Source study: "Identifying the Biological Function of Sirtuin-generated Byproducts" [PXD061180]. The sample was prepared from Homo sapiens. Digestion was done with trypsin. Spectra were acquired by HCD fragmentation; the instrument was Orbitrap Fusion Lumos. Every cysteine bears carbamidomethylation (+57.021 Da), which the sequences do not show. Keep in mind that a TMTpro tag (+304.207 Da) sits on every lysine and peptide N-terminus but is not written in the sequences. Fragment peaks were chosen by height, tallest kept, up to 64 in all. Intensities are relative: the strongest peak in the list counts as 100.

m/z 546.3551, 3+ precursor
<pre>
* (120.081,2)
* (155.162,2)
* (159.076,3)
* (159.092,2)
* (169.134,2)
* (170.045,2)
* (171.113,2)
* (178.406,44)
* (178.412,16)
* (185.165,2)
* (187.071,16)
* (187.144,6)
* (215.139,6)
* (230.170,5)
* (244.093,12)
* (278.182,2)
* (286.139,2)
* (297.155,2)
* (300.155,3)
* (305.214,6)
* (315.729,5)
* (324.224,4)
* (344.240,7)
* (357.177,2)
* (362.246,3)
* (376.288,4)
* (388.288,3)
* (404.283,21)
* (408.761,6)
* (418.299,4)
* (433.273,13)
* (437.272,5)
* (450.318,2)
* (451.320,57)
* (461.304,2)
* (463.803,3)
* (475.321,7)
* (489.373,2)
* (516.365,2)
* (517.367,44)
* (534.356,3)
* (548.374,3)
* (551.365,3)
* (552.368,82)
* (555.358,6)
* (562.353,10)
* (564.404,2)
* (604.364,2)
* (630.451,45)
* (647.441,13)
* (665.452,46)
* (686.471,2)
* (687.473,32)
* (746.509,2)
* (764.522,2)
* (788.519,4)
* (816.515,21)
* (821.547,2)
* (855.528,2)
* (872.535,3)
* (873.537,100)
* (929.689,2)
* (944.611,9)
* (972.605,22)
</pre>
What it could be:
  VLIGEGVLTK | 0.80
  VLLGEGVLTK | 0.15
Annotated peaks (top candidate): int GE-CO 159.08; int IG 171.11; int GE 187.07; int LT-CO 187.14; int LT 215.14; int GEG 244.09; int EGV 286.14; int IGE 300.16; cleaved tag 305.21; y3-H2O++ 324.22; int IGEG 357.18; a1 376.29; b1 404.28; y1 451.32; a2 489.37; b2 517.37; y2-H2O 534.36; y2 552.37; b3 630.45; y3-H2O 647.44; y3 665.45; b4 687.47; y4-H2O 746.51; y4 764.52; a5 788.52; b5 816.52; y5 821.55; b6-H2O 855.53; b6 873.54; a7 944.61; b7 972.61